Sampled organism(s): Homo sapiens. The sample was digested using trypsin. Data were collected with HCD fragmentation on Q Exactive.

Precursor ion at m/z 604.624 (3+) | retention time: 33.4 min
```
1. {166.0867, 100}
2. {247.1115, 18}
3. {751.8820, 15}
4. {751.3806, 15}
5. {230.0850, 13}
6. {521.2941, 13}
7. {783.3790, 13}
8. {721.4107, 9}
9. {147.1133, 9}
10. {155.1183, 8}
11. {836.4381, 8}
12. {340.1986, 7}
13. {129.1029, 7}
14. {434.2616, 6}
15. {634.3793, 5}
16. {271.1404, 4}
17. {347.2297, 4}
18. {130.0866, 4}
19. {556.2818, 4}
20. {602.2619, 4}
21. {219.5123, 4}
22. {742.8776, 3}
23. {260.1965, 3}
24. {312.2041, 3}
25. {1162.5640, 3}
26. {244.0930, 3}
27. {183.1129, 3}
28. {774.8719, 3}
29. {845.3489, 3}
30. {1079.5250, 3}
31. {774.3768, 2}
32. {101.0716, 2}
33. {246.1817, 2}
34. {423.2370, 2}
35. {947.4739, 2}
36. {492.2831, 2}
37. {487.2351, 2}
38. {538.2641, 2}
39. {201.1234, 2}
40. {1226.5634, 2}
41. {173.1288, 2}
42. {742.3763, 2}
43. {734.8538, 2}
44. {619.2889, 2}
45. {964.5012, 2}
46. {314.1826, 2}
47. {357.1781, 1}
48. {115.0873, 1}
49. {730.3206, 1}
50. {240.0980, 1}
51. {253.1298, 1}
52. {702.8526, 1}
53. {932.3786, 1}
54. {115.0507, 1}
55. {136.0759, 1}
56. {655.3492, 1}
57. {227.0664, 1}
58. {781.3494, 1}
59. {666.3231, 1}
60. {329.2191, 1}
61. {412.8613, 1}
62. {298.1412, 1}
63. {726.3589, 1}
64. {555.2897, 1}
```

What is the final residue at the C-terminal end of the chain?
Lysine [K].

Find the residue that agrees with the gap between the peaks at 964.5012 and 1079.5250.
The residue mass of aspartate (D) is 115.0269, which matches the gap of 115.0238.

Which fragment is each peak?
147.11: y(1) +K; 260.20: y(2) +L; 347.23: y(3) +S; 434.26: y(4) +S; 521.29: y(5) +S; 634.38: y(6) +L; 721.41: y(7) +S; 836.44: y(8) +D; 964.50: y(9) +Q; 1079.53: y(10) +D; 1226.56: y(11) +M(ox); 734.85: y(12)(2+) +K(gg); 783.38: y(13)(2+) +P; 247.11: b(2) +VM(ox); 129.10: y(1)-H2O; 130.09: y(1)-NH3; 329.22: y(3)-H2O; 947.47: y(9)-NH3; 1162.56: y(11)-CH4SO; 702.85: y(12)-CH4SO(2+); 751.38: y(13)-CH4SO(2+); 774.38: y(13)-H2O(2+); 774.87: y(13)-NH3(2+); 183.11: b(2)-CH4SO; 487.24: M(ox)PK(gg) internal; 602.26: PK(gg)M(ox)D internal; 730.32: PK(gg)M(ox)DQ internal; 845.35: PK(gg)M(ox)DQD internal; 101.07: imm(Q); 751.88: y(13)-CH4SO(2+)+i

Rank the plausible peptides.
1. VM(ox)PK(gg)M(ox)DQDSLSSSLK: 0.99